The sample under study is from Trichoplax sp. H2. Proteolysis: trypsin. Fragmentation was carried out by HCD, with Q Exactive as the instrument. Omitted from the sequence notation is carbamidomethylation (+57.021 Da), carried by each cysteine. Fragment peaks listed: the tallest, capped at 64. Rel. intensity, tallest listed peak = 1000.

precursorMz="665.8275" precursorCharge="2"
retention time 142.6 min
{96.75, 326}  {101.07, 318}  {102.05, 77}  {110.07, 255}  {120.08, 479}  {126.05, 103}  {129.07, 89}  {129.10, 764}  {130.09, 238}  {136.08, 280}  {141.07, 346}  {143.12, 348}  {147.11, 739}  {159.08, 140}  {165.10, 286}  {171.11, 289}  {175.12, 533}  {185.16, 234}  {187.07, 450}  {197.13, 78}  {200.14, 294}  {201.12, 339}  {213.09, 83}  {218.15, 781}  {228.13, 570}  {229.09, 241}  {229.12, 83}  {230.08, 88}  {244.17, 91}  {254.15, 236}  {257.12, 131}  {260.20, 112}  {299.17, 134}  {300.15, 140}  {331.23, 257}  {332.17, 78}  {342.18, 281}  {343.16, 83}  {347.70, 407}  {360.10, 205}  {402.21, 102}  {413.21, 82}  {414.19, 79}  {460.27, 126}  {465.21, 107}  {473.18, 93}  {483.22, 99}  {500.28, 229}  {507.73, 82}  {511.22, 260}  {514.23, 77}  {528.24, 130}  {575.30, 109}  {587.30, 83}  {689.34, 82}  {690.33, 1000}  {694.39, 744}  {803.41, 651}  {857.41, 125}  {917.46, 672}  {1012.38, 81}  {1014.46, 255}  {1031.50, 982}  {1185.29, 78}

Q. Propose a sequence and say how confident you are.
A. ADINNIDDEIAK (prob. 99%)

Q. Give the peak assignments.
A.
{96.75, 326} [?]  {101.07, 318} [?]  {102.05, 77} [Imm-E]  {110.07, 255} [?]  {120.08, 479} [?]  {126.05, 103} [?]  {129.07, 89} [?]  {129.10, 764} [y(1)-H2O]  {130.09, 238} [y(1)-NH3]  {136.08, 280} [?]  {141.07, 346} [?]  {143.12, 348} [?]  {147.11, 739} [y(1)]  {159.08, 140} [a(2)]  {165.10, 286} [?]  {171.11, 289} [?]  {175.12, 533} [?]  {185.16, 234} [?]  {187.07, 450} [b(2)]  {197.13, 78} [?]  {200.14, 294} [y(2)-H2O]  {201.12, 339} [y(2)-NH3]  {213.09, 83} [?]  {218.15, 781} [y(2)]  {228.13, 570} [internal-IN]  {229.09, 241} [internal-NN]  {229.12, 83} [internal-DI]  {230.08, 88} [?]  {244.17, 91} [?]  {254.15, 236} [?]  {257.12, 131} [?]  {260.20, 112} [?]  {299.17, 134} [?]  {300.15, 140} [b(3)]  {331.23, 257} [y(3)]  {332.17, 78} [?]  {342.18, 281} [internal-INN]  {343.16, 83} [internal-DIN]  {347.70, 407} [?]  {360.10, 205} [internal-DDE]  {402.21, 102} [y(7)²⁺]  {413.21, 82} [?]  {414.19, 79} [b(4)]  {460.27, 126} [y(4)]  {465.21, 107} [?]  {473.18, 93} [internal-IDDE]  {483.22, 99} [?]  {500.28, 229} [?]  {507.73, 82} [y(9)-NH3²⁺]  {511.22, 260} [b(5)-NH3]  {514.23, 77} [?]  {528.24, 130} [b(5)]  {575.30, 109} [y(5)]  {587.30, 83} [?]  {689.34, 82} [?]  {690.33, 1000} [y(6)]  {694.39, 744} [?]  {803.41, 651} [y(7)]  {857.41, 125} [?]  {917.46, 672} [y(8)]  {1012.38, 81} [?]  {1014.46, 255} [y(9)-NH3]  {1031.50, 982} [y(9)]  {1185.29, 78} [?]

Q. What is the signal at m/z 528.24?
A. m/z 528.24: b(5), the first 5 residues (ADINN), charge 1+.

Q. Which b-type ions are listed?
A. b2, b3, b4 and b5.

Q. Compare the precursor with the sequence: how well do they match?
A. The m/z calculates to 665.8279, so the error is -0.6 ppm.